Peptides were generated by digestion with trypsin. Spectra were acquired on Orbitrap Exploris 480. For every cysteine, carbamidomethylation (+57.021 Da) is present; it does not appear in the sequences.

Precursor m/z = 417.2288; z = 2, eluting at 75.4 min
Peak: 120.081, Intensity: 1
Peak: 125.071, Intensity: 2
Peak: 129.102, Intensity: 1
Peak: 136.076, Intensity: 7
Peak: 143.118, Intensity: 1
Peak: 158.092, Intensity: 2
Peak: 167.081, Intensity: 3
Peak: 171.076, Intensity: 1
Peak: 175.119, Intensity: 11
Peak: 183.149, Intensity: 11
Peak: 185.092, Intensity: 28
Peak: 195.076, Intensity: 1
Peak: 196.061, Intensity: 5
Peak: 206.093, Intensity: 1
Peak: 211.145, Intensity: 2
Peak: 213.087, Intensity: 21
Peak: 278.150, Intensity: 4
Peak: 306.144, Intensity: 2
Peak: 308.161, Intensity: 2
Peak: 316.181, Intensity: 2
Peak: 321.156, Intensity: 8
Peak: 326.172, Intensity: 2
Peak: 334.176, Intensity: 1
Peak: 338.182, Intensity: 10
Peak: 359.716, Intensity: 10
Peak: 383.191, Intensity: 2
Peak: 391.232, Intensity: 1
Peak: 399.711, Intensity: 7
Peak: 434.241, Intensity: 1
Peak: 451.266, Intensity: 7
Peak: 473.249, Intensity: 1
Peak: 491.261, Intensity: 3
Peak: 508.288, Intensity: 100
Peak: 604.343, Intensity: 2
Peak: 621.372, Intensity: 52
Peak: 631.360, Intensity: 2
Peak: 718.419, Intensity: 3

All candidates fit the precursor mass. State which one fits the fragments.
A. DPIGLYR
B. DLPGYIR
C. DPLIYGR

A, namely DPIGLYR.

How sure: very high
Peaks accounted for:
y4 508.288
y5 621.372
a2 185.092
b2 213.087
internal PI-CO 183.149
y1 175.119
y2 338.182
y6++ 359.716
y2-NH3 321.156
imm. Y 136.076
y3 451.266
y4-NH3 491.261
y6 718.419
y1-NH3 158.092
internal PI 211.145
b3 326.172
b3-H2O 308.161
y5-NH3 604.343
b4 383.191
b2-H2O 195.076
internal GLY 334.176
y3-NH3 434.241